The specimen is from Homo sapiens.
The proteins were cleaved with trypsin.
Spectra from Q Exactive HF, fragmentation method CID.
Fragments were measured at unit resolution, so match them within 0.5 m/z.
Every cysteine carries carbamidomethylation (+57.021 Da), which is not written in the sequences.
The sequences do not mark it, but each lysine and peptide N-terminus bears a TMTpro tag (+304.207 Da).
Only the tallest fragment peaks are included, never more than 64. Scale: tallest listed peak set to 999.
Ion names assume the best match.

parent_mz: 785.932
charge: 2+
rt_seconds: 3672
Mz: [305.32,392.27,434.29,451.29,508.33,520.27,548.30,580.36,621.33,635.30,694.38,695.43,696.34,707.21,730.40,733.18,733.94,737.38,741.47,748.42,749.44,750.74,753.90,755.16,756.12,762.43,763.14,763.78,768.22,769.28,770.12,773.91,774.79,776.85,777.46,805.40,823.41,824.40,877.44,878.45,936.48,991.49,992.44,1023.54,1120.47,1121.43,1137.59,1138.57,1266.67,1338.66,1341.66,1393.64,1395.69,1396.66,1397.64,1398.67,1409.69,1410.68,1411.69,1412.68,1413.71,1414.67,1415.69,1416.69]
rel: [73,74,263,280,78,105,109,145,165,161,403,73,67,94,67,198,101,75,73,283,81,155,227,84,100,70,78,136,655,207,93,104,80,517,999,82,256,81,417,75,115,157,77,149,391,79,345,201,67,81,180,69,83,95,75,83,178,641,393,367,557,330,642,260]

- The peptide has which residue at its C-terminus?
  Lysine, symbol K.

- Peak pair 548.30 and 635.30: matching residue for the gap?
  For a gap of 87.00, the match is serine (S), with residue mass 87.03.

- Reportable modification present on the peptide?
  No reportable modification.

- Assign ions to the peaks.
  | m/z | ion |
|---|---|
| 451.29 | y1+ |
| 580.36 | y2+ |
| 694.38 | y3+ |
| 823.41 | y4+ |
| 936.48 | y5+ |
| 1023.54 | y6+ |
| 1137.59 | y7+ |
| 548.30 | b2+ |
| 635.30 | b3+ |
| 748.42 | b4+ |
| 877.44 | b5+ |
| 991.49 | b6+ |
| 1120.47 | b7+ |
| 805.40 | y4-H2O+ |
| 730.40 | b4-H2O+ |
| 520.27 | a2+ |
| 434.29 | b1+ or y1-NH3+ |
| 776.85 | parent-H2O++ |
| 695.43 | y3+ isotope |
| 749.44 | b4+ isotope |
| 824.40 | y4+ isotope |
| 878.45 | b5+ isotope |
| 992.44 | b6+ isotope |
| 1121.43 | b7+ isotope |
| 1138.57 | y7+ isotope |

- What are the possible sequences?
  1. ENSLENEK [firm, 99%]

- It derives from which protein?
  Glomulin (GLMN, Q92990), residues 196 to 203.

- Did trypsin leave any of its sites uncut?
  None present.

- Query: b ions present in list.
  b2, b3, b4, b5, b6 and b7.

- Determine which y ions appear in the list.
  y1, y2, y3, y4, y5, y6 and y7.